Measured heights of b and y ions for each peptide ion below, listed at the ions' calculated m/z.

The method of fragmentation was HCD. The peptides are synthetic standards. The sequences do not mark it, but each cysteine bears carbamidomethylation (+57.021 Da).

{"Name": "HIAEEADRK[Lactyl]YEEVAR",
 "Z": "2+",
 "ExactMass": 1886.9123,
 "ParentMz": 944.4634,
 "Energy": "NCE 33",
 "moz": [175.119,246.156,251.150,322.187,345.224,451.230,474.267,561.799,580.273,603.310,643.312,651.310,654.831,707.833,719.352,766.337,772.355,783.873,819.392,821.889,857.408,875.934,922.438,966.489,1122.590,1285.617,1414.660,1543.702,1642.771,1713.808],
 "ab": [100,15,94,14,47,13,42,59,15,6,5,7,24,10,40,39,32,5,16,10,14,11,16,30,38,9,24,25,6,21],
 "label": ["y1","y2","b2","b3","y3","b4","y4","y8²⁺","b5","y5","b10²⁺","b6","y10²⁺","b11²⁺","y11²⁺","b7","b12²⁺","y12²⁺","y13²⁺","b13²⁺","b14²⁺","y14²⁺","b8","y7","y8","b10","b11","b12","b13","b14"]}

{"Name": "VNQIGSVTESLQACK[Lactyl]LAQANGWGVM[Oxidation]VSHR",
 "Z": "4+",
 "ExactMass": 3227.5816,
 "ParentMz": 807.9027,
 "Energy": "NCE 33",
 "moz": [175.119,214.119,312.178,342.177,399.210,455.261,498.278,512.283,599.315,615.296,645.314,698.383,714.844,744.382,771.386,801.404,871.444,987.483,1015.505,1044.504,1158.547,1229.584,1357.643,1428.680],
 "ab": [41,38,15,75,37,100,23,12,14,23,22,14,36,18,21,66,17,55,11,32,29,41,20,21],
 "label": ["y1","b2","y2","b3","y3","b4","y4","b5","b6","y11²⁺","y5","b7","y13²⁺","y6","y14²⁺","y7","y15²⁺","y8","b10","y9","y10","y11","y12","y13"]}

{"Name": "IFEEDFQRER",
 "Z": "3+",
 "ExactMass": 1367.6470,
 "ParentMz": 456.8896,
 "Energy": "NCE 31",
 "moz": [175.119,261.160,294.664,304.162,368.198,425.712,460.263,490.233,519.245,554.755,628.289,735.390,781.340,979.459],
 "ab": [26,8,1,5,19,9,1,17,1,56,100,2,1,1],
 "label": ["y1","b2","y4²⁺","y2","y5²⁺","y6²⁺","y3","y7²⁺","b4","y8²⁺","y9²⁺","y5","b6","y7"]}

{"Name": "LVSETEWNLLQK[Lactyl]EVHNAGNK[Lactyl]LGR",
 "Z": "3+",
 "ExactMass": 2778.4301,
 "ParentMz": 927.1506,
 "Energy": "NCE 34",
 "moz": [175.119,213.160,232.140,300.192,345.224,429.234,519.776,659.383,716.405,733.889,787.442,797.918,854.460,901.485,911.003,968.024,1038.544,1125.585,1137.612,1176.109,1266.655,1313.674,1466.771,1594.830,1707.914],
 "ab": [52,45,25,12,13,8,14,9,29,12,27,10,21,61,9,16,100,10,32,8,49,14,40,28,21],
 "label": ["y1","b2","y2","b3","y3","b4","y9²⁺","y5","y6","y12²⁺","y7","y13²⁺","y14²⁺","y8","y15²⁺","y16²⁺","y9","y18²⁺","y10","y19²⁺","y11","b11","y12","y13","y14"]}

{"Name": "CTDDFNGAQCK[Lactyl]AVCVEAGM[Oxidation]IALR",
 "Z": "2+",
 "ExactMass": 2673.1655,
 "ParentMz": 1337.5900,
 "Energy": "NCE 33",
 "moz": [175.119,288.203,359.240,472.324,876.461],
 "ab": [100,24,40,25,27],
 "label": ["y1","y2","y3","y4","y8"]}

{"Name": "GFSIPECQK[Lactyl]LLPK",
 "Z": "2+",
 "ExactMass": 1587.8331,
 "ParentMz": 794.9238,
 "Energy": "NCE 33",
 "moz": [147.113,205.097,244.166,292.129,357.250,405.213,470.334,670.450,798.508],
 "ab": [22,58,73,100,13,3,7,6,5],
 "label": ["y1","b2","y2","b3","y3","b4","y4","y5","y6"]}

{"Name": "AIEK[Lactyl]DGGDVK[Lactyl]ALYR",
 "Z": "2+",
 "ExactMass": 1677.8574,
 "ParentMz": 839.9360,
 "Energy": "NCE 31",
 "moz": [175.119,185.128,314.171,338.182,372.182,451.266,497.272,514.287,522.303,579.288,629.314,671.348,683.354,686.336,722.420,743.357,821.488,858.384,936.515,993.536,1050.558,1165.585,1341.690,1365.701,1494.743],
 "ab": [66,54,13,44,2,23,1,10,43,1,6,1,1,1,41,1,21,6,21,26,59,100,2,33,14],
 "label": ["y1","b2","b3","y2","b7²⁺","y3","y8²⁺","b4","y4","b10²⁺","b5","b12²⁺","y11²⁺","b6","y5","b7","y6","b8","y7","y8","y9","y10","b12","y11","y12"]}